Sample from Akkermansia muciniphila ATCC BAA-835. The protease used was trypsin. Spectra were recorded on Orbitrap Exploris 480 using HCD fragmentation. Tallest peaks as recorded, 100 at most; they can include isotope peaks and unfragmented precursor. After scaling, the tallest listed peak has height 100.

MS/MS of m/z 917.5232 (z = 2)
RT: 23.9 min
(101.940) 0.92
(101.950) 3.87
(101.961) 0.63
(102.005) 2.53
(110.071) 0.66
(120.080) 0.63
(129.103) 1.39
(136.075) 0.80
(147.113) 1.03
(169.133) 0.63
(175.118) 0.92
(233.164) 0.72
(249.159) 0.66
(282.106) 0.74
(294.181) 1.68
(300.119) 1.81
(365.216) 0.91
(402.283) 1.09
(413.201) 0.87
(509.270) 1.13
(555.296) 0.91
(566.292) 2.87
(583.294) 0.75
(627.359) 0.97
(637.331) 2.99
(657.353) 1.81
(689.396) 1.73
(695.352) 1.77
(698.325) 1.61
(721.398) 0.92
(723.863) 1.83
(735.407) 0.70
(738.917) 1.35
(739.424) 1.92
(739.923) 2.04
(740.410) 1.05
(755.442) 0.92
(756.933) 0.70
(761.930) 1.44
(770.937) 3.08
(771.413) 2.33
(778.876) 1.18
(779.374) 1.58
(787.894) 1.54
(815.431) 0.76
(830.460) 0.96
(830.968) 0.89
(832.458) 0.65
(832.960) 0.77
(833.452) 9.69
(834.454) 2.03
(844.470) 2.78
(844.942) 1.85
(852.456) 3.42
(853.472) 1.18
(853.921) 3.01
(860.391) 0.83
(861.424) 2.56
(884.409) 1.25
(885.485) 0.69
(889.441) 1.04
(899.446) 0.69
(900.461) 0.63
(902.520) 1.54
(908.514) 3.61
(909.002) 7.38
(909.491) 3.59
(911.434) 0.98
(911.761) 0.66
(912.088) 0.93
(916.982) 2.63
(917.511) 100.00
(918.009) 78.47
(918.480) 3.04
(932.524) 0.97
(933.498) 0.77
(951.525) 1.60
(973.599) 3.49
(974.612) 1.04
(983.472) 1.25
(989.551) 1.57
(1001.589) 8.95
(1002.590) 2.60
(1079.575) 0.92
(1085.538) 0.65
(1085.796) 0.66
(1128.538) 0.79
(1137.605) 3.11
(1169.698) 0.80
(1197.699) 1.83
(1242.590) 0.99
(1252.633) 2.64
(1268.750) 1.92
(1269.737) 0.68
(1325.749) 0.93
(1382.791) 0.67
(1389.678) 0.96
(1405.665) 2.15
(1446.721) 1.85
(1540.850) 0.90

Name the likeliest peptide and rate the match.
RATIANKFVPVAGGSAFK [99%]

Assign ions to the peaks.
- 147.113: y1 +K
- 294.181: y2 +F
- 365.216: y3 +A
- 509.270: y5 +GS
- 566.292: y6 +G
- 637.331: y7 +A
- 833.452: y9 +PV
- 932.524: y10 +V
- 1079.575: y11 +F
- 627.359: b6
- 755.442: b7 +K
- 902.520: b8 +F
- 1001.589: b9 +V
- 1197.699: b11 +PV
- 1268.750: b12 +A
- 1325.749: b13 +G
- 1382.791: b14 +G
- 735.407: b15(2+) +S
- 1540.850: b16 +A
- 770.937: b16(2+)
- 844.470: b17(2+) +F
- 129.103: y1-H2O
- 815.431: y9-H2O
- 830.460: y17-H2O(2+)
- 885.485: b8-NH3
- 761.930: b16-H2O(2+)
- 973.599: a9
- 908.514: precursor-H2O(2+)
- 909.002: precursor-NH3(2+)
- 120.080: F immonium
- 830.968: y17-H2O(2+) isotope
- 834.454: y9 isotope
- 1002.590: b9 isotope

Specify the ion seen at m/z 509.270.
mz=509.270; ion=y5; description=the last 5 residues (GSAFK), charge 1+

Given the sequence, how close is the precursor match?
The calculated value is m/z 917.5203, and the resulting error is +3.1 ppm.